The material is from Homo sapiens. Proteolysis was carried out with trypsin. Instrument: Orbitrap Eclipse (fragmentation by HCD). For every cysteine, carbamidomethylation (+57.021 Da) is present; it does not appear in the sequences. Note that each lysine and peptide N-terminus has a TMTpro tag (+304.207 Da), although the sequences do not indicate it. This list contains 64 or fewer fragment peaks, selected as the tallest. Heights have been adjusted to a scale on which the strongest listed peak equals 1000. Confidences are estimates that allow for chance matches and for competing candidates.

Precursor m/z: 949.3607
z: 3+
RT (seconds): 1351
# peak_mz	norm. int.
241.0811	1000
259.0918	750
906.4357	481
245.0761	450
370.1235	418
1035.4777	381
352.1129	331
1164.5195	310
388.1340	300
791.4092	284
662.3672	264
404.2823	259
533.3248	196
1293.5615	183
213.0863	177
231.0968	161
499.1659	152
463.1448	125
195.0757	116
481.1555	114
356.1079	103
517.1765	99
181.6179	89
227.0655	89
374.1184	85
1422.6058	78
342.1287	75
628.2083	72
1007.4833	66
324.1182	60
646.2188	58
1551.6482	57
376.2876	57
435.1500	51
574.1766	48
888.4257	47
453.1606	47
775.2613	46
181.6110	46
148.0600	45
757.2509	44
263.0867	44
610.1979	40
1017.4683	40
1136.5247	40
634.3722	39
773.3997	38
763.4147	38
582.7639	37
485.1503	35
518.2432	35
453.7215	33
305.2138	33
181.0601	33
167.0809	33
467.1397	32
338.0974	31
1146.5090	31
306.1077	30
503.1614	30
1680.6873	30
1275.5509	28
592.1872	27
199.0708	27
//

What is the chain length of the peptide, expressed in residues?
It has 20 residues.

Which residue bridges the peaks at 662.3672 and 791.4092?
Gap: 129.0420 | Match: glutamate (E) | Residue mass: 129.0426

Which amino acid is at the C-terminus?
Residue: aspartate (D).

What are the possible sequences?
VEEEDEEEEEEEEEEEEEED
Conf.: near certain

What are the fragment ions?
263.0867 -> y2; 404.2823 -> b1; 533.3248 -> b2; 662.3672 -> b3; 791.4092 -> b4; 906.4357 -> b5; 1035.4777 -> b6; 1164.5195 -> b7; 1293.5615 -> b8; 1422.6058 -> b9; 1551.6482 -> b10; 1680.6873 -> b11; 245.0761 -> y2-H2O; 374.1184 -> y3-H2O; 503.1614 -> y4-H2O; 773.3997 -> b4-H2O; 888.4257 -> b5-H2O; 1017.4683 -> b6-H2O; 1146.5090 -> b7-H2O; 1275.5509 -> b8-H2O; 376.2876 -> a1; 634.3722 -> a3; 763.4147 -> a4; 1007.4833 -> a6; 1136.5247 -> a7; 370.1235 -> internal EEE-H2O; 388.1340 -> internal EEE; 517.1765 -> internal EEEE; 305.2138 -> cleaved tag

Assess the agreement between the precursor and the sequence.
Calculated m/z: 949.3620; error: -1.3 ppm.

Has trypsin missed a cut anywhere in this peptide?
Missed cleavages: none.

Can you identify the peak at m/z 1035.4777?
The peak at m/z 1035.4777 is the ion b6, which here means the first 6 residues (VEEEDE), charge 1+.